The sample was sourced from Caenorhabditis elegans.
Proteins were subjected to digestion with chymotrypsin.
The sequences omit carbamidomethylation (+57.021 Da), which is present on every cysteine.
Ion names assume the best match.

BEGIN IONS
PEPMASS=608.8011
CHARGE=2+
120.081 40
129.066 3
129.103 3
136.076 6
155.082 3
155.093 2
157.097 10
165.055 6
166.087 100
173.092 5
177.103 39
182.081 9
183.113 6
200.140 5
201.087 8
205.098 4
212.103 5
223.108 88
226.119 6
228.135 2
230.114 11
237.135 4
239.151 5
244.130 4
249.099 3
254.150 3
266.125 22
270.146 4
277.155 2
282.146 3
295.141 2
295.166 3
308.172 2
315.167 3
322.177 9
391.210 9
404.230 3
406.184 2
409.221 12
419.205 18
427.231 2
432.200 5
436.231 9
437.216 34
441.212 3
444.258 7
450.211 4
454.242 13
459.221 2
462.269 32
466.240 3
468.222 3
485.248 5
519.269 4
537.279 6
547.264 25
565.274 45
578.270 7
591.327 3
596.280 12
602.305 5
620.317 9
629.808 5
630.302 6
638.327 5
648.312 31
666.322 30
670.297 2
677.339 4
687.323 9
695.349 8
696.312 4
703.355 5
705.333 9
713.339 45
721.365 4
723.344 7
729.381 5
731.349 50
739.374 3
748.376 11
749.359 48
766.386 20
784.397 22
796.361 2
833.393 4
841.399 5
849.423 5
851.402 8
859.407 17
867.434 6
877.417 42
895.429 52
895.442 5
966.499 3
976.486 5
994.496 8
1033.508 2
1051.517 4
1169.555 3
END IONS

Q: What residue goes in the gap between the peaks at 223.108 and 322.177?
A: The distance between the peaks is 99.069, which fits the residue mass of valine (V), 99.068.

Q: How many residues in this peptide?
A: It has 11 residues.

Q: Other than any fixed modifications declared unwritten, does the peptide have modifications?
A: No reportable modification.

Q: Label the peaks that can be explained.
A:
y1 166.09
y2 223.11
y3 322.18
b2 201.09
b4 437.22
b5 565.27
b6 666.32
b8 895.43
b9 994.50
b10 1051.52
y2-H2O 205.10
b3-H2O 282.15
b4-H2O 419.21
b5-H2O 547.26
b6-H2O 648.31
b7-H2O 749.36
b8-H2O 877.42
b9-H2O 976.49
b10-H2O 1033.51
a2 173.09
a4 409.22
a5 537.28
a6 638.33
a8 867.43
a9 966.50
internal-VG-CO 129.10
internal-VG 157.10
internal-QV-CO 200.14
internal-QT-H2O 212.10
internal-QV 228.14
internal-QT 230.11
internal-VH 237.14
internal-HQ 266.13
internal-AVH 308.17
internal-AVHQ 436.23
internal-QTTQ 459.22
internal-VHQT 466.24
internal-HQTT 468.22
imm. F 120.08

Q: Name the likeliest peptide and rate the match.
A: EAVHQTTQVGF [0.99]

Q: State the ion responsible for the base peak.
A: m/z 166.087 is assigned as y1, that is, the last residue (F), charge 1+.